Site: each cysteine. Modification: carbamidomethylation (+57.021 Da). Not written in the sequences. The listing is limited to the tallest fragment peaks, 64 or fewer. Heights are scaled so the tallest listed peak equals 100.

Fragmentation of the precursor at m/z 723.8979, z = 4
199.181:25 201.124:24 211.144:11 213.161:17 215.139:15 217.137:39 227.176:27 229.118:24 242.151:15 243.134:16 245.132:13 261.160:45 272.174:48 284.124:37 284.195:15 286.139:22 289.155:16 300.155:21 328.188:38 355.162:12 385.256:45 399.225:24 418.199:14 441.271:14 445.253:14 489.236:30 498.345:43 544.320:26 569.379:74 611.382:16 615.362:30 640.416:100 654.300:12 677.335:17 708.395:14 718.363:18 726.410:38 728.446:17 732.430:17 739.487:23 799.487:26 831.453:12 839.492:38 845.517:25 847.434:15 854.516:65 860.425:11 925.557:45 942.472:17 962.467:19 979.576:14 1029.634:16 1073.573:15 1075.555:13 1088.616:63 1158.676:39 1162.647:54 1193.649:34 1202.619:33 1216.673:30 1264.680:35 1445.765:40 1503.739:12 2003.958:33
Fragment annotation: y2 +PR = 272.174, y3 +L = 385.256, y4 +L = 498.345, y5 +A = 569.379, y6 +A = 640.416, y7 +V = 739.487, y8 +D = 854.516, y9 +A = 925.557, y10 +Y = 1088.616, y11 +Q = 1216.673, b2 +LV = 213.161, b3 +D = 328.188, b4 +I = 441.271, b6 +GL = 611.382, b7 +D = 726.410, b8 +L = 839.492, b12 = 1193.649, b13 +A = 1264.680, b7-H2O = 708.395, LL-CO internal = 199.181, DI-CO internal = 201.124, LP internal = 211.144, LL internal = 227.176, DI internal = 229.118, LQ internal = 242.151, PAD internal = 284.124, DIG internal = 286.139, AVE internal = 300.155, PADA internal = 355.162, DIGL internal = 399.225
Possible peptides:
* LVDIGLDLPADAAVEALQYADVAALLPR: 99%
Modified residues: none
Elemental formula: C131H214N32O41
Theoretical neutral mass: 2891.5644 Da
Mass error: -0.7 ppm
Matched intensity: 58%
Bonds covered: 18 of 27
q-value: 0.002
From protein: Bifunctional NAD(P)H-hydrate repair enzyme (nnr, A0ABY3Z4M9)
Position in protein: 195-222
Organism: Streptomyces rimosus
Precursor neutral mass: 2891.562 Da

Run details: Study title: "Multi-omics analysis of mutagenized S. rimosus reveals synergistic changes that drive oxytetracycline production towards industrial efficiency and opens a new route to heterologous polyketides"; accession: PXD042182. The biological source of the sample is Streptomyces rimosus subsp. rimosus. Recorded for this sample: material: cells. Proteolytic enzyme: trypsin. The peptides were measured on Q Exactive HF. Processing: isotope clusters collapsed and converted to charge 1; other peaks left as measured.